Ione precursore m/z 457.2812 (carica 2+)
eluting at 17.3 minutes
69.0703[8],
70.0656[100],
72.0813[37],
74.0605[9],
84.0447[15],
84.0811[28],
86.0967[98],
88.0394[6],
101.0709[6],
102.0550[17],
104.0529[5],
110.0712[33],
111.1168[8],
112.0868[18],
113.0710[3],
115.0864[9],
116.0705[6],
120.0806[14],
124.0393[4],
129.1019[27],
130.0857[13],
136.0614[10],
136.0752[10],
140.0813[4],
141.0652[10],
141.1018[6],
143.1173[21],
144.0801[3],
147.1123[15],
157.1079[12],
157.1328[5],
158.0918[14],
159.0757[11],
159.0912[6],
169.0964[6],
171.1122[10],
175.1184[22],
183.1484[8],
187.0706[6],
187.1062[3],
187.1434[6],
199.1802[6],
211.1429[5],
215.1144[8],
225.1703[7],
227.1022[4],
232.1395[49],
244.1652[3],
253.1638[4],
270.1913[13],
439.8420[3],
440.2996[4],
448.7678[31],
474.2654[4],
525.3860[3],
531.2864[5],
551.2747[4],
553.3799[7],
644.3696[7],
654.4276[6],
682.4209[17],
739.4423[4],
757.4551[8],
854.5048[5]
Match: RLIGLEGR
ID confidence: 99%
Modified residues: none
Theoretical neutral mass: 912.5505 Da
Cleavages seen: 7 of 7
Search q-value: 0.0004
Protein match: RNA polymerase sigma factor RpoD (rpoD, P52324)
Residues: 319-326
Order taken from the database: none
Interpreted peaks: immonium E-H2O = 84.04 | immonium L/I = 86.10 | immonium E = 102.06 | immonium R-NH3 = 112.09 | y1-H2O+ = 157.11 | y1-NH3+ = 158.09 | y1+ = 175.12 | y2-NH3+ = 215.11 | y2+ = 232.14 | b2-NH3+ = 253.16 | b2+ = 270.19 | b4+ = 440.30 | precursor-NH3++ = 448.77 | y4+ = 474.27 | a5+ = 525.39 | y5+ = 531.29 | b5+ = 553.38 | y6+ = 644.37 | a6+ = 654.43 | b6+ = 682.42 | b7+ = 739.44 | y7+ = 757.46

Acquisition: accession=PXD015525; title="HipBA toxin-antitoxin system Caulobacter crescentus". The sample was obtained from Caulobacter vibrioides NA1000. Experimental condition: strain: NA1000; material: cells; genotype: wild type; time: exponential phase; medium: PYE; extract: SCX fraction, IMAC phosphopeptide enrichment. The proteins were cleaved with trypsin. These are HCD spectra acquired on Q Exactive.